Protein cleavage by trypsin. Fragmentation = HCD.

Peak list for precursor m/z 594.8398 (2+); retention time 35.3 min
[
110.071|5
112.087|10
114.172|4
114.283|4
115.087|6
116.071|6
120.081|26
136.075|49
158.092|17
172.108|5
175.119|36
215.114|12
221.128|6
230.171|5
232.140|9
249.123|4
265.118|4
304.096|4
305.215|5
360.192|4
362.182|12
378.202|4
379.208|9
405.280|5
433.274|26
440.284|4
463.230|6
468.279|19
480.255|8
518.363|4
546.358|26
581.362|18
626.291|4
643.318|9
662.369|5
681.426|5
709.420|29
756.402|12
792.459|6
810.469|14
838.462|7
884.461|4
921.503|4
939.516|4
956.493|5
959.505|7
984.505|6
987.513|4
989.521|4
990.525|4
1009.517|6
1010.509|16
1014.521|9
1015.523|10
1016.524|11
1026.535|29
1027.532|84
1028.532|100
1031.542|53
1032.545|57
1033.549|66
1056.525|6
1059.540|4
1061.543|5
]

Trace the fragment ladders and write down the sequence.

The precursor sits at m/z 594.8398 with charge 2+, so the neutral mass is 1187.665 Da.

y ions, from the C-terminus, starting at water plus a proton (19.018):
y1 175.119: +156.101 = R
y2 232.140: +57.021 = G
y3 379.208: +147.068 = F
y4 480.255: +101.047 = T
y5 643.318: +163.063 = Y
y6 756.402: +113.084 = L/I
Taking the last y ion from MH+ leaves 432.27 = Q with the terminal +304.21

Beginning at a proton (1.007), read the b ions from the N-terminus:
b1 433.274: +432.267 = Q with the terminal +304.21
b2 546.358: +113.084 = L/I
b3 709.420: +163.062 = Y
b4 810.469: +101.049 = T
From the last b ion to the whole peptide (MH+, less water): 360.19 = residues left unassigned

Peptide match (tmtpro)-QLYTFGR; calc. mass 1187.662 Da. The mass differences alone cannot distinguish L from I.

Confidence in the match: 99%
Ions assigned: y1 (175.119), y2 (232.140), y3 (379.208), y4 (480.255), y5 (643.318), y6 (756.402), b1 (433.274), b2 (546.358), b3 (709.420), b4 (810.469), y1-NH3 (158.092), y2-NH3 (215.114), y3-NH3 (362.182), y4-NH3 (463.230), y5-NH3 (626.291), b4-H2O (792.459), b5-H2O (939.516), a1 (405.280), a2 (518.363), a3 (681.426), LYT-H2O internal (360.192), LYT internal (378.202), imm R-NH3 (112.087), imm F (120.081), imm Y (136.075), tag ion (305.215)